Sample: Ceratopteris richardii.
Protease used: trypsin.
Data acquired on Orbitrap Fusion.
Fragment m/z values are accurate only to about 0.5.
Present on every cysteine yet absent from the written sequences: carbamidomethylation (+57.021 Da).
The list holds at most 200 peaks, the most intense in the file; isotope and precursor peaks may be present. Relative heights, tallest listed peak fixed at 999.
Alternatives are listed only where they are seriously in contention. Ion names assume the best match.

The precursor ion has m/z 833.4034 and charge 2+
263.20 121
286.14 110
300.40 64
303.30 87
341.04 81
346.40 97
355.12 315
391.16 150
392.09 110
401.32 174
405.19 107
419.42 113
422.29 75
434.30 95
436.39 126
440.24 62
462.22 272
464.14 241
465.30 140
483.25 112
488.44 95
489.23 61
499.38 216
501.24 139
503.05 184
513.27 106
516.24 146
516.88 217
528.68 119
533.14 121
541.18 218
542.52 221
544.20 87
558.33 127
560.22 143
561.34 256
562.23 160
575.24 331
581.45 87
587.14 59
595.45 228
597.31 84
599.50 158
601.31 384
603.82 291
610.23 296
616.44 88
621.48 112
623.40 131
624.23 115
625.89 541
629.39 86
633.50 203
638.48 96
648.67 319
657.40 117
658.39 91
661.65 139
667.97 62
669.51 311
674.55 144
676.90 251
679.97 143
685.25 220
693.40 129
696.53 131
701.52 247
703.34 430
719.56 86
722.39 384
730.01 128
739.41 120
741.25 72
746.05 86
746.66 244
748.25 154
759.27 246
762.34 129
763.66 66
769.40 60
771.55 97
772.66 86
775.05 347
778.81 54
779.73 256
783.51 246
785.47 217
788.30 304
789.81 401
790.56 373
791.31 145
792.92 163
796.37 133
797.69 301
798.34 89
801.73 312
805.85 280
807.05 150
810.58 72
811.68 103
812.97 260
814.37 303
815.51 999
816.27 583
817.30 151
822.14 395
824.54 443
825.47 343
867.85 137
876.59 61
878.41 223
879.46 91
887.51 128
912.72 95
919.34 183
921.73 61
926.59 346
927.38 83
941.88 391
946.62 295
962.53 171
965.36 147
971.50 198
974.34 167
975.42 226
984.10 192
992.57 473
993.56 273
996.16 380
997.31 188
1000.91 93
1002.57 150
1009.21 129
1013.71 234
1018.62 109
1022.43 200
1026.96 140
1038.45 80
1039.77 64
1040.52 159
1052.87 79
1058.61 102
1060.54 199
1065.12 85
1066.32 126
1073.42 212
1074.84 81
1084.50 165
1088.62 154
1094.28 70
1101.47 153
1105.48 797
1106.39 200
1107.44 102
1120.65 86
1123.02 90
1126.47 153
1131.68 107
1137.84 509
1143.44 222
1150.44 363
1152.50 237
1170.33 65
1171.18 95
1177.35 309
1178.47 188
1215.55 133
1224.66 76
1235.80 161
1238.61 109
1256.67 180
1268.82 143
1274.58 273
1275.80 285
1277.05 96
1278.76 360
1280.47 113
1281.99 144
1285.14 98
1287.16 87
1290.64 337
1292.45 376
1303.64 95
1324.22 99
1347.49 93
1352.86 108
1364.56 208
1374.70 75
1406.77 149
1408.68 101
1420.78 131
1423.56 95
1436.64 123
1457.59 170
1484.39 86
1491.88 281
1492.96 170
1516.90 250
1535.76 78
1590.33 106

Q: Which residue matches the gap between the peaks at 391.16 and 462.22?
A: Peak-to-peak difference 71.06; matches alanine (A), residue mass 71.04.

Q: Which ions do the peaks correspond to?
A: b2 at 263.20, y2 at 303.30, b3 at 391.16, b4 at 462.22, b5-NH3 at 544.20, b5 at 561.34, y5 at 616.44, b7 at 788.30, p-H2O++ at 824.54, y7 at 878.41, y7 13C at 879.46, y8 at 992.57, y8 13C at 993.56, y9 at 1105.48, y9 13C at 1106.39, b11-H2O at 1274.58, b11 at 1292.45

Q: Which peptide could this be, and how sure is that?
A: DFQAVLNDFQNAQR
ID confidence: confident, 99%

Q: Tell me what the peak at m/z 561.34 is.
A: Peak m/z 561.34 -> b5: the first 5 residues (DFQAV), charge 1+.

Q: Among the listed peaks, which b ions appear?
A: b2, b3, b4, b5, b7 and b11.

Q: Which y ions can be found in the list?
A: y2, y5, y7, y8 and y9.